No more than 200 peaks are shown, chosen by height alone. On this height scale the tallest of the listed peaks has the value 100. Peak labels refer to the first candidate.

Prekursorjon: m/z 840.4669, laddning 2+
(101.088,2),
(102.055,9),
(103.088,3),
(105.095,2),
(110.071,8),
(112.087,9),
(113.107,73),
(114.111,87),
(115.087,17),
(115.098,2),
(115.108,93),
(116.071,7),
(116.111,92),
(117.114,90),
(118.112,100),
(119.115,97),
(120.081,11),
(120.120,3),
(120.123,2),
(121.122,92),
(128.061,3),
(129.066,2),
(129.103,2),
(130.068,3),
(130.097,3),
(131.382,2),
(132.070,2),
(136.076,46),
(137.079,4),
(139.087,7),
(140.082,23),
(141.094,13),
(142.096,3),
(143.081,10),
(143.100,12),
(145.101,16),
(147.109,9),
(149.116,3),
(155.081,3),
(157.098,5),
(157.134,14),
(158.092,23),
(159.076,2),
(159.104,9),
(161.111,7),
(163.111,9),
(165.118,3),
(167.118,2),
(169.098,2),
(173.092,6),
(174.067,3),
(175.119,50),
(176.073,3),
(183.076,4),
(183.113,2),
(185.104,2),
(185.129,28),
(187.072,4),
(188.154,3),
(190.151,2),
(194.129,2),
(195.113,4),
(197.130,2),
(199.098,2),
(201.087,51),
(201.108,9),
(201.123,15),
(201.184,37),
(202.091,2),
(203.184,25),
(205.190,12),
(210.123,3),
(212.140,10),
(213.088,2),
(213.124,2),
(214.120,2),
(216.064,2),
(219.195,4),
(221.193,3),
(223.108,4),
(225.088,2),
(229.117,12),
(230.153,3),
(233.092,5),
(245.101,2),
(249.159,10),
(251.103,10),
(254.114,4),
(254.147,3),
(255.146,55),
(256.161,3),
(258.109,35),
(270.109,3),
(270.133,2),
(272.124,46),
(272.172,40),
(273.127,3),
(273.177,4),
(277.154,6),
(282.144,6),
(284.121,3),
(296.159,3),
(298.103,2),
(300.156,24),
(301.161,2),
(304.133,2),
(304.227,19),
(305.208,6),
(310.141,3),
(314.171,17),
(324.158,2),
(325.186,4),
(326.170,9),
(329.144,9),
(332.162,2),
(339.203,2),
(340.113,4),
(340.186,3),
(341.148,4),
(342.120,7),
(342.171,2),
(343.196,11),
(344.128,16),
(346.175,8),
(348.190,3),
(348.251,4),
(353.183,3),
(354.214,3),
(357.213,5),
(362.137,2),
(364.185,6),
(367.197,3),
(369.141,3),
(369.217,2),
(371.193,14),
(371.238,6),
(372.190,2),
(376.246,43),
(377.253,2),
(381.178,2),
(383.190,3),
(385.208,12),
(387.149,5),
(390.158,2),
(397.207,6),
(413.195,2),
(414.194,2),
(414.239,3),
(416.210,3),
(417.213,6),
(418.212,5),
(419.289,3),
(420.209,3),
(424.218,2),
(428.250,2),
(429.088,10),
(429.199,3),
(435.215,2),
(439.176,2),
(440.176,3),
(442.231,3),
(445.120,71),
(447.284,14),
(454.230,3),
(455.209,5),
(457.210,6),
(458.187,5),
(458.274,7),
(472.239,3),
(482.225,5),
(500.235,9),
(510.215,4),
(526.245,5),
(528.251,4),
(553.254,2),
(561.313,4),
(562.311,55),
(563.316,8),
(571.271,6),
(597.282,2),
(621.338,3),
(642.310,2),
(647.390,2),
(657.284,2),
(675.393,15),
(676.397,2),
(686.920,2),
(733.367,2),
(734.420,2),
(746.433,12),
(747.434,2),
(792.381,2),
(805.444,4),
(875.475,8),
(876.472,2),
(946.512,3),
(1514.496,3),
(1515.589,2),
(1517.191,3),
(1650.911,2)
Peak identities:
y1 +R 175.119
y2 +P 272.172
y3 +V 371.238
y4 +S 458.274
y5 +Y 621.338
y6 +L 734.420
y7 +A 805.444
b1 +[iTRAQ8plex]-A 376.246
b2 +A 447.284
b3 +D 562.311
b4 +I 675.393
b5 +A 746.433
b6 +E 875.475
b7 +A 946.512
y1-17 158.092
y2-17 255.146
y3-17 354.214
a1 348.251
a2 419.289
a4 647.390
AEA-18 internal 254.114
AEA internal 272.124
IAE-18 internal 296.159
ADI internal 300.156
IAE internal 314.171
LYS-18 internal 346.175
ALY internal 348.190
LYS internal 364.185
ADIA internal 371.193
IAEA internal 385.208
DIAE internal 429.199
ALYS internal 435.215
Imm-E 102.055
Imm-R-17 112.087
Imm-Y 136.076
cleaved tag 305.208
reporter ion 113.107
reporter ion 114.111
reporter ion 115.108
reporter ion 116.111
reporter ion 117.114
reporter ion 118.112
reporter ion 119.115
reporter ion 120.120
reporter ion 120.123
reporter ion 121.122
Imm-Y 13C 137.079
AEA internal 13C 273.127
y2 13C 273.177
ADI internal 13C 301.161
ADIA internal 13C 372.190
b1 13C 377.253
b3 13C 563.316
b4 13C 676.397
b5 13C 747.434
b6 13C 876.472
Best candidate: [iTRAQ8plex]-AADIAEALYSVPR - 0.99
Modifications: an iTRAQ 8-plex tag on the N-terminus
Molecular formula: C68[13C]7H122N19[15N]O23
Calculated monoisotopic mass: 1678.9197 Da
Precursor error: -0.3 ppm
Cleavages seen: 12 of 12
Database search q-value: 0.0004
Order taken from the database: none

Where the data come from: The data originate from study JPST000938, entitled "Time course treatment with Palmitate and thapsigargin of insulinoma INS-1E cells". Species: Rattus rattus. Sample details: material: INS-1E insulinoma cells; strain: INS-1E. The digest was prepared with trypsin. Measured on LTQ Orbitrap Velos (HCD).